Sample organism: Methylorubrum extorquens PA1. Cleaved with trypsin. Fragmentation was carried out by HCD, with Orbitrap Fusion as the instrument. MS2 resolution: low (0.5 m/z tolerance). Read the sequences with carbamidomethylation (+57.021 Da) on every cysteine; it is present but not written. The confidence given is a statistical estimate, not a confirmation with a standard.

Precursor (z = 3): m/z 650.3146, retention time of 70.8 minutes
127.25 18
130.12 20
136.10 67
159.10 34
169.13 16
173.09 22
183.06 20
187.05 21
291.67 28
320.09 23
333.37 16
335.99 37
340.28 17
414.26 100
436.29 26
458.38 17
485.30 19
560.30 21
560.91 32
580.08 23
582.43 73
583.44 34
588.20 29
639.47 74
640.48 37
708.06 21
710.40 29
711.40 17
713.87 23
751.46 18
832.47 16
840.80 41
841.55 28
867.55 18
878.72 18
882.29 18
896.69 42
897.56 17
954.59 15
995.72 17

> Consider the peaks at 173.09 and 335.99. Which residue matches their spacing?
The gap equals 162.90 and corresponds to tyrosine (Y), which has a residue mass of 163.06.

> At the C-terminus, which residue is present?
Lysine, i.e. K.

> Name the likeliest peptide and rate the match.
GDYFGDDALVGEAGPAPAVK, near certain, 99%

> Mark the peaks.
130.12 -> y1-NH3; 136.10 -> Y immonium; 159.10 -> y3^2+; 173.09 -> b2; 291.67 -> y6^2+; 335.99 -> b3; 414.26 -> y4; 485.30 -> y5; 582.43 -> y6; 583.44 -> y6 isotope; 639.47 -> y7; 640.48 -> y7 isotope; 710.40 -> y8; 711.40 -> y8 isotope; 896.69 -> y10; 897.56 -> y10 isotope; 954.59 -> b9; 995.72 -> y11

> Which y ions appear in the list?
y3, y4, y5, y6, y7, y8, y10 and y11.

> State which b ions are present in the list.
b2, b3 and b9.

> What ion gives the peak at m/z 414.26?
That peak, m/z 414.26, is y4: the last 4 residues (PAVK), charge 1+.